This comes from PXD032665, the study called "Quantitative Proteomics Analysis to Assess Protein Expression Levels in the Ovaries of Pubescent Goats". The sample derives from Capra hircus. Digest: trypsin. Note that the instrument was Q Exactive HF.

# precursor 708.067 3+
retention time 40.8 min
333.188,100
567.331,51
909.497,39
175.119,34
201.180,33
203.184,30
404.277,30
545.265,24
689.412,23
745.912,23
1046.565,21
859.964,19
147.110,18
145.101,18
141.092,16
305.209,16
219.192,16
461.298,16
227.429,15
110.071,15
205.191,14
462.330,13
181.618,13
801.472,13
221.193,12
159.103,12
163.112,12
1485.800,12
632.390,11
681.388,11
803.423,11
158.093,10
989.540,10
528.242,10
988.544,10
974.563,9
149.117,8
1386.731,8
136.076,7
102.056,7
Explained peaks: y(1) +R 175.119; y(3) +GT 333.188; y(5) +PD 545.265; y(9)^2+ 681.388; y(10)^2+ +E 745.912; y(11)^2+ +D 803.423; y(12)^2+ +I 859.964; b(1) +(itraq8)-V 404.277; b(3) +ID 632.390; b(6) +ELD(cam) 1046.565; y(1)-NH3 158.093; y(5)-NH3 528.242; int. D(cam)VK(itraq8)P 801.472; Imm-E 102.056
What it could be:
  (itraq8)-VIDELD(cam)VK(itraq8)PDGTR (55%)
Measured neutral mass: 2121.179 Da